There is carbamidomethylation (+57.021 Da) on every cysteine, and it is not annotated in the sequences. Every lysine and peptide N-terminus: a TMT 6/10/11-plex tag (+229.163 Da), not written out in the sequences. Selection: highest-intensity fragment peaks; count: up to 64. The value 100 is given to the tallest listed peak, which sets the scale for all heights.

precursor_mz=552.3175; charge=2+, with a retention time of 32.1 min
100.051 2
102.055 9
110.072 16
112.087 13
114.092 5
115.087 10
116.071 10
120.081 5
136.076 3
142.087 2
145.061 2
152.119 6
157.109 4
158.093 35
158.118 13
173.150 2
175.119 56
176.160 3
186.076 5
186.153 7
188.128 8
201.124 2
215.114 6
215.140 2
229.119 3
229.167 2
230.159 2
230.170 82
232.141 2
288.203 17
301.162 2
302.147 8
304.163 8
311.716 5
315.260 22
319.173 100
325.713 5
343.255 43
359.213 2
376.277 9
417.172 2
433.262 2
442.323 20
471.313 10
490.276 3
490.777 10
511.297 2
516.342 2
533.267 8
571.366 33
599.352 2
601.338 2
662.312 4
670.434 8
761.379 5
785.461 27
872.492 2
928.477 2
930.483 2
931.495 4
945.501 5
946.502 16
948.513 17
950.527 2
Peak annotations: 175.12 is y1 +R; 232.14 is y2 +G; 319.17 is y3 +S; 533.27 is y5 +VD; 662.31 is y6 +E; 761.38 is y7 +V; 343.26 is b1 +L; 442.32 is b2 +V; 571.37 is b3 +E; 670.43 is b4 +V; 785.46 is b5 +D; 872.49 is b6 +S; 157.11 is y1-H2O; 158.09 is y1-NH3; 215.11 is y2-NH3; 301.16 is y3-H2O; 302.15 is y3-NH3; 417.17 is y4-NH3; 315.26 is a1; 145.06 is internal-SG; 201.12 is internal-VE-CO; 229.12 is internal-VE; 102.06 is Imm-E; 112.09 is Imm-R-NH3; 230.17 is cleaved tag
Candidate: LVEVDSGR (confidence 99%)
Chemical formula: C44[13C]4H83N12[15N]O16 | Calculated mass: 1102.6185 Da | Intensity explained: 69% | Backbone bonds with an ion: 7 of 7 | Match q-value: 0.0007 | Protein's organism: Mus musculus | Neutral mass: 1102.620 Da

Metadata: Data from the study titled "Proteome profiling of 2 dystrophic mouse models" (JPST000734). The sample was taken from Mus musculus. Protease used: trypsin. MS2 spectra: HCD, acquired on Q Exactive.